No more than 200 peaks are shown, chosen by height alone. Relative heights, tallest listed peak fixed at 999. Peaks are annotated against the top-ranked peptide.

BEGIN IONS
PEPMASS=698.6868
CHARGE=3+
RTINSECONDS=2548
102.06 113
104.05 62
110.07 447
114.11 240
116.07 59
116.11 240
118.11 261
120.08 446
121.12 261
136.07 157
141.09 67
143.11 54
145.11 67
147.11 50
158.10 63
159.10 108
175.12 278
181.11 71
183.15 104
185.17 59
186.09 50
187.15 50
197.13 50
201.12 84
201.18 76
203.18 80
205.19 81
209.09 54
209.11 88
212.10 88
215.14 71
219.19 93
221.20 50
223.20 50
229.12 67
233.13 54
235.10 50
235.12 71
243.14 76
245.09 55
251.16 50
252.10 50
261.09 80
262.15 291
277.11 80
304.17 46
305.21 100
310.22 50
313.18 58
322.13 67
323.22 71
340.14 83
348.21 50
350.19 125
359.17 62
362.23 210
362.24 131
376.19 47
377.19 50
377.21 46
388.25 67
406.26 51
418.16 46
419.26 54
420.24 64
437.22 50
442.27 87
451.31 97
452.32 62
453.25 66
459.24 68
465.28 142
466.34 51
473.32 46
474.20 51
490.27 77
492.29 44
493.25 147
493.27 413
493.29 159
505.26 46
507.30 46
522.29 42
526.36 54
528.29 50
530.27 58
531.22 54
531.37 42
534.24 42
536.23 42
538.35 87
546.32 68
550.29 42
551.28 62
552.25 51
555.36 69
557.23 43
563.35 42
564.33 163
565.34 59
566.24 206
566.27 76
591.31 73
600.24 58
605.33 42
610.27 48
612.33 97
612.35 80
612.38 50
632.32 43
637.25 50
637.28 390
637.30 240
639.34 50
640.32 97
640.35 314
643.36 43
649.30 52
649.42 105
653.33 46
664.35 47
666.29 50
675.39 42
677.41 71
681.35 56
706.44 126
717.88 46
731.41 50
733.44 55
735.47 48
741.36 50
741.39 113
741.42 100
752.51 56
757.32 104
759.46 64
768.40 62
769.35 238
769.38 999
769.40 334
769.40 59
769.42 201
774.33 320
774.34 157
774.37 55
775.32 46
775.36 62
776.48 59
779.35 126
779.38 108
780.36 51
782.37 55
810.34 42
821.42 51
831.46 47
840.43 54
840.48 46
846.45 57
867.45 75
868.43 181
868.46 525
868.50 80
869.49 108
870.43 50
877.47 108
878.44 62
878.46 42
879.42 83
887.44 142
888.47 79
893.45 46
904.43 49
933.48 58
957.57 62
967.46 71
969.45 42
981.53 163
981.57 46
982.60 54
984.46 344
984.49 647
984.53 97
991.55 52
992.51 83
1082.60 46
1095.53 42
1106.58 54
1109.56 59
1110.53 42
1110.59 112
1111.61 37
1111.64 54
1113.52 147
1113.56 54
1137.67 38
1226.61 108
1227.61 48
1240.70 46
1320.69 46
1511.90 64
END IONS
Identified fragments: 175.12 = y1 +R; 566.24 = y4 +MME; 637.28 = y5 +A; 774.34 = y6 +H; 887.44 = y7 +L; 984.49 = y8 +P; 1113.52 = y9 +E; 1226.61 = y10 +L; 362.23 = b1 +(itraq8)-G; 493.27 = b2 +M; 640.35 = b3 +F; 769.38 = b4 +E; 868.46 = b5 +V; 981.53 = b6 +L; 1110.59 = b7 +E; 158.10 = y1-17; 209.09 = y3-18^2; 757.32 = y6-17; 967.46 = y8-17; 821.42 = b12-18^2; 465.28 = a2; 612.35 = a3; 741.39 = a4; 201.12 = int(EV-28); 229.12 = int(EV); 261.09 = int(ME); 340.14 = int(HAM); 104.05 = immonium M; 110.07 = immonium H; 114.11 = tag reporter; 116.11 = tag reporter; 118.11 = tag reporter; 121.12 = tag reporter; 1227.61 = y10 isotope
Ranked matches:
* (itraq8)-GMFEVLEPLHAMMER 0.99
Formula: C85[13C]7H148N23[15N]O25S3
Calculated mass: 2093.0415 Da
Precursor error: -1.4 ppm
Matched intensity: 37%
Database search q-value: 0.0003
Protein: Serine/threonine-protein kinase mTOR (MTOR, A0ABI8AKT5)
Organism: Felis catus
Order not shown by the fragments: M12-E14

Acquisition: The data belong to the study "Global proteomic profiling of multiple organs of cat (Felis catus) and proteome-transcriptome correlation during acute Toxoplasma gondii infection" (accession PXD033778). Organism: Felis catus. Sample conditions: time: 7 days post-infection. The sample was digested using trypsin. The spectra were recorded on TripleTOF 5600.